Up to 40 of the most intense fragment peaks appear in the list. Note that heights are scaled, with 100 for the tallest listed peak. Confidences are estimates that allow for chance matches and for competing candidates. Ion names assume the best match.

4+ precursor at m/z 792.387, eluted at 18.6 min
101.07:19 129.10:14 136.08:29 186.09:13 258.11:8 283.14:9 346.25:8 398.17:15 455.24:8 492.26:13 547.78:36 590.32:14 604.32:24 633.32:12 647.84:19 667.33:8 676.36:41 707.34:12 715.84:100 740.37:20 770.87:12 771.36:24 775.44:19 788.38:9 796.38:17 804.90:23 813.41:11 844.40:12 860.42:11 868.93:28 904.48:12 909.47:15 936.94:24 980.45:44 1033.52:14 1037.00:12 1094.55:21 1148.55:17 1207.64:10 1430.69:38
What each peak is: y3 = 346.25, y6 = 676.36, y7 = 775.44, y8 = 904.48, y9 = 1033.52, y10 = 1148.55, y13 = 1430.69, y13 2+ = 715.84, y15 2+ = 844.40, y17 2+ = 936.94, y18 2+ = 980.45, y19 2+ = 1037.00, b5 = 633.32, b6 = 796.38, b7 = 909.47, b7 2+ = 455.24, b9 = 1094.55, b9 2+ = 547.78, b10 = 1207.64, b10 2+ = 604.32, b11 2+ = 647.84, b13 2+ = 740.37, b14 2+ = 804.90, b15 2+ = 868.93, y1-H2O = 129.10, y13-NH3 2+ = 707.34, y14-H2O 2+ = 770.87, y14-NH3 2+ = 771.36, b15-NH3 2+ = 860.42, internal GQ = 186.09, internal QE = 258.11, internal QPG = 283.14, internal PGQD = 398.17, Imm-Q = 101.07, Imm-Y = 136.08
Peptide: YGKFHYLGQLSGQEQPGQDEEVSQDKAK
Estimated probability: 0.99
Explained intensity: 93%
Cleavages seen: 15 of 27
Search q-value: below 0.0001
From protein: Uncharacterized protein (DEACI_1926, A0A8S0WFQ9)
Protein positions: 68-95
Taxon: Acididesulfobacillus acetoxydans
Neutral mass: 3165.519 Da

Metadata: Sample origin: Acididesulfobacillus acetoxydans. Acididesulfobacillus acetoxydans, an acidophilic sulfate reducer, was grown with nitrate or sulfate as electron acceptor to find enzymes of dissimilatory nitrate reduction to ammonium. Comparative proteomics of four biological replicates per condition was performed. Recorded for this sample: strain: DSM 29876; material: cells; medium: anoxic basal medium with glycerol and yeast extract; time: mid-exponential phase; treatment: nitrate as electron acceptor (20 mM nitrate). Digestion: trypsin. Instrument: Orbitrap Exploris 480, HCD.